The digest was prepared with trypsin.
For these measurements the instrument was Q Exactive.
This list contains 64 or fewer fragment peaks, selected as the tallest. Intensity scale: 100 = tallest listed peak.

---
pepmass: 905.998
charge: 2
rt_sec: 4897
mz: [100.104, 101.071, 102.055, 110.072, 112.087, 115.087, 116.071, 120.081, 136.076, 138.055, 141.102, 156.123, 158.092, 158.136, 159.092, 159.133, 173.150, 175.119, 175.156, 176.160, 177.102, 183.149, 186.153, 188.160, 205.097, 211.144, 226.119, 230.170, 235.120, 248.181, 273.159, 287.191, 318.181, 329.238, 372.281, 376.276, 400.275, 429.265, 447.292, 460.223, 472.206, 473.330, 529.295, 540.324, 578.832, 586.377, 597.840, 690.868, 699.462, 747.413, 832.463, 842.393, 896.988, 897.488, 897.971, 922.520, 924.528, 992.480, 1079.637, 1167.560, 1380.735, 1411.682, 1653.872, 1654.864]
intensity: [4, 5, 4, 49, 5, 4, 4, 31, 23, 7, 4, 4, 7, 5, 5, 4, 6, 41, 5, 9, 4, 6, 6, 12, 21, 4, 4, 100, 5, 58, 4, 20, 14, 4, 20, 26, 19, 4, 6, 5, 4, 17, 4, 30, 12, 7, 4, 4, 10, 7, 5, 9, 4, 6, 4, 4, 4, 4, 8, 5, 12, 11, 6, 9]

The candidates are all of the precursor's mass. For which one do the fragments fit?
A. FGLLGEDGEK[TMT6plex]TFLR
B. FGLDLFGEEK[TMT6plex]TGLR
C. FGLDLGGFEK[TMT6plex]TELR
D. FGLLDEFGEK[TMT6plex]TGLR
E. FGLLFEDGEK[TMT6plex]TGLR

Chosen: A (FGLLGEDGEK[TMT6plex]TFLR). Count of matched b and y ions: 10 for A, 5 for B, 5 for C, 7 for D and 7 for E.

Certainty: 99%
Fragment ions:
* 102.055 = imm(E)
* 112.087 = imm(R-NH3)
* 120.081 = imm(F)
* 158.092 = y1-NH3+
* 175.119 = y1+
* 177.102 = a2+
* 205.097 = b2+
* 230.170 = whole tag
* 318.181 = b3+
* 540.324 = y7++
* 597.840 = y8++
* 690.868 = y10++
* 747.413 = y11++
* 832.463 = y13++
* 896.988 = p-H2O++
* 897.488 = p-NH3++
* 1079.637 = y7+
* 1380.735 = y10+